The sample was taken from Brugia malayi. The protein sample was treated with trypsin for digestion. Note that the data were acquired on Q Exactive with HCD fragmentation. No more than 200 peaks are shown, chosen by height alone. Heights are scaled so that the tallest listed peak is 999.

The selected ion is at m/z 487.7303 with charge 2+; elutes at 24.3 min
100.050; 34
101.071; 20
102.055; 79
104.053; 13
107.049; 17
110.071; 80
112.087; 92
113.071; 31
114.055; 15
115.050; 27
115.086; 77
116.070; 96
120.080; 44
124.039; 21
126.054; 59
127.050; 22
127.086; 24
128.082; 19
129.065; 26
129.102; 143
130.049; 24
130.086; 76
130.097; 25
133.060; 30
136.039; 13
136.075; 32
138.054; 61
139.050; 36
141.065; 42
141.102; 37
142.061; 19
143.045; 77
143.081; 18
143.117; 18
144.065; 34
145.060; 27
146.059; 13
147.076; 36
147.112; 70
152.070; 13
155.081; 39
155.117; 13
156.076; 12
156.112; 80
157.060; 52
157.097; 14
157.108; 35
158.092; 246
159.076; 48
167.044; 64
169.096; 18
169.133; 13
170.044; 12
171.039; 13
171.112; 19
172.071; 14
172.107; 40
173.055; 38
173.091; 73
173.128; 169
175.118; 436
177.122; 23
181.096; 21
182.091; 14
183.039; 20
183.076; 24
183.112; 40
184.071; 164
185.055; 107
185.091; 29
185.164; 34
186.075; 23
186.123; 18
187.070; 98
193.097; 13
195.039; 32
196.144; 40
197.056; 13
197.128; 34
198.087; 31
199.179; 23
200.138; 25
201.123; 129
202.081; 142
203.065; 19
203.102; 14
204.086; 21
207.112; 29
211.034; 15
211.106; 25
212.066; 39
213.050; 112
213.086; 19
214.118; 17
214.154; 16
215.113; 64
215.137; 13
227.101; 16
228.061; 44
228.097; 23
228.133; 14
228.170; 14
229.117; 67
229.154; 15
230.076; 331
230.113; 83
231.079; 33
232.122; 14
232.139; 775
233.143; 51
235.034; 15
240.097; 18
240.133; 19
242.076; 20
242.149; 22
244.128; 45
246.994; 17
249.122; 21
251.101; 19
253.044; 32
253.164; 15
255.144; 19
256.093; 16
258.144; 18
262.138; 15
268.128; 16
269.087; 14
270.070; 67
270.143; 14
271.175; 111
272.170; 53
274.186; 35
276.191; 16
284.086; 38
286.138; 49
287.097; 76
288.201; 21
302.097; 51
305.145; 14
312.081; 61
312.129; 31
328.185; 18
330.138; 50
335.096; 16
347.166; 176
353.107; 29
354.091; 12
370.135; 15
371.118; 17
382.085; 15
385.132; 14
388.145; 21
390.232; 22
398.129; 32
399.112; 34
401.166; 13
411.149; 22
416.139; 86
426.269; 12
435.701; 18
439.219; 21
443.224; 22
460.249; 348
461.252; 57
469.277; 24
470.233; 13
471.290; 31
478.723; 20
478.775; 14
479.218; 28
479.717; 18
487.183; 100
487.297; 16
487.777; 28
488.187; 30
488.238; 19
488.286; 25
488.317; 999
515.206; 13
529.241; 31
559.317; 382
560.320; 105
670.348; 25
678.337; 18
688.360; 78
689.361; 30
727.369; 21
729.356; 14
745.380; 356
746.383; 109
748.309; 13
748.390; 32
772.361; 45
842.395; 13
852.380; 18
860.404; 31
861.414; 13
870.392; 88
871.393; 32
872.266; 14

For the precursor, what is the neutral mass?
Computed: 973.446 Da. Method: (m/z − 1.00728) × 2.

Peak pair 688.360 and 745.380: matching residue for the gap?
Gap: 57.020 | Match: glycine (G) | Residue mass: 57.021

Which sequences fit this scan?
{"NDGEVIDGR": "99%"}

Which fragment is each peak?
232.139 y2, 175.118 y1, 559.317 y5, 745.380 y7, 460.249 y4, 230.076 b2, 158.092 y1-17, 347.166 y3, 202.081 a2, 201.123 int. EV-28, 213.050 b2-17, 746.383 y7 13C, 560.320 y5 13C, 187.070 int. GE, 112.087 imm R-17, 416.139 b4, 102.055 imm E, 688.360 y6, 287.097 b3, 270.070 b3-17, 229.117 int. EV, 215.113 y2-17, 461.252 y4 13C, 302.097 int. DGE, 233.143 y2 13C, 330.138 y3-17, 286.138 int. GEV, 159.076 int. GE-28, 212.066 b2-18, 284.086 int. DGE-18, 173.055 int. DG, 157.108 y1-18, 399.112 b4-17, 231.079 b2 13C, 398.129 b4-18, 860.404 y8, 689.361 y6 13C, 479.218 parent-17^2, 145.060 int. DG-28, 211.106 int. EV-18, 670.348 y6-18, 443.224 y4-17, 388.145 a4, 727.369 y7-18, 478.723 parent-18^2, 328.185 int. VID, 479.717 parent-17^2 13C, 268.128 int. GEV-18, 269.087 b3-18, 515.206 b5, 842.395 y8-18, 861.414 y8 13C, 401.166 int. DGEV

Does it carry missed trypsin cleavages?
The peptide contains none.

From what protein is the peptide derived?
Bm1904 (Bm1904, A0A0K0J3M3), residues 200 to 208.